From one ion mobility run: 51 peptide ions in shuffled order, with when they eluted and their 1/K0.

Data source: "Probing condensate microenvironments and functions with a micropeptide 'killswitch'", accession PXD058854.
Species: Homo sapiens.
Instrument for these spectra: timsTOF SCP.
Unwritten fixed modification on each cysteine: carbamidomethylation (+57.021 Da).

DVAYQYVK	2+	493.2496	21.8	0.830
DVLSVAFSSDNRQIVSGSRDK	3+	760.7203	36.3	0.992
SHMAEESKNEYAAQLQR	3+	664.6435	17.4	0.925
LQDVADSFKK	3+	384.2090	20.9	0.706
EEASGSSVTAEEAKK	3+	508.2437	11.5	0.854
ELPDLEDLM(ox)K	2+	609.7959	49.3	0.887
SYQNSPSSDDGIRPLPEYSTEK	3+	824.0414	28.0	0.930
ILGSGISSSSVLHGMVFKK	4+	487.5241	39.6	0.800
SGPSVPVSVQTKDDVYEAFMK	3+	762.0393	42.0	0.931
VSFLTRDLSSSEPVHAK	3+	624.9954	30.3	0.896
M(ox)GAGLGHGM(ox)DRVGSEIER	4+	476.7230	26.2	0.830
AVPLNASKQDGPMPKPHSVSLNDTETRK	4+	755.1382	23.5	1.014
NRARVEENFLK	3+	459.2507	19.1	0.792
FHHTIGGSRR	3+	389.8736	10.5	0.718
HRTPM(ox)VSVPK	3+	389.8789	16.4	0.759
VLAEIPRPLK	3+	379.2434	30.5	0.738
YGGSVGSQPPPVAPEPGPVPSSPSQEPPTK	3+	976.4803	31.6	1.013
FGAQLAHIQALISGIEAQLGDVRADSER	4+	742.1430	62.4	0.989
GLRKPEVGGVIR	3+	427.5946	20.0	0.772
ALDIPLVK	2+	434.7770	40.0	0.842
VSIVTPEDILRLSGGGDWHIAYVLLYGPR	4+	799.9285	62.9	1.027
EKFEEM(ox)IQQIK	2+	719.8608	35.7	1.011
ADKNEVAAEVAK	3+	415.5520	14.1	0.766
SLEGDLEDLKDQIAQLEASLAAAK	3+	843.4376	63.3	1.109
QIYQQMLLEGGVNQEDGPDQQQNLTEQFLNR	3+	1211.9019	49.8	1.135
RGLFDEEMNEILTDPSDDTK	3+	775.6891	46.1	0.902
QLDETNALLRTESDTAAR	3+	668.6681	29.7	0.934
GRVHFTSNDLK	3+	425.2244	15.8	0.796
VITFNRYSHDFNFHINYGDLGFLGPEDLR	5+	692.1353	53.3	0.974
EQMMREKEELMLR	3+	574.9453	25.7	0.828
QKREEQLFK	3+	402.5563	13.7	0.678
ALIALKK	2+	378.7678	21.5	0.737
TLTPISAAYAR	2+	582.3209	30.3	0.896
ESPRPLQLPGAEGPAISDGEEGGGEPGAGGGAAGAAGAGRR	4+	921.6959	32.9	1.110
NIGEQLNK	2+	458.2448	15.5	0.792
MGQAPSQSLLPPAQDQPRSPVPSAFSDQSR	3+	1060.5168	39.0	1.077
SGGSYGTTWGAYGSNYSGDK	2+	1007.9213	28.7	1.147
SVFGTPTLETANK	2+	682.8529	32.4	0.968
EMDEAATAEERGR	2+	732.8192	13.0	1.001
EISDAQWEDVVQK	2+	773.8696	34.6	1.023
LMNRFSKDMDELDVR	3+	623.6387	23.7	0.851
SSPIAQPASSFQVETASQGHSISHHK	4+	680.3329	25.8	0.903
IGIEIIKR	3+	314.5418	29.2	0.647
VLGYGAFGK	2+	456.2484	30.5	0.796
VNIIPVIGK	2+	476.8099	39.4	0.861
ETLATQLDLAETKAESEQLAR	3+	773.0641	39.8	0.991
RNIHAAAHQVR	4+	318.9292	10.5	0.675
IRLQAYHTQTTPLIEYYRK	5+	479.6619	32.4	0.812
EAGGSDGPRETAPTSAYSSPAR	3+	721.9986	17.0	0.890
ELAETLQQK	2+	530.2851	19.0	0.871
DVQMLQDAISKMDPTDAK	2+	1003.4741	45.6	1.196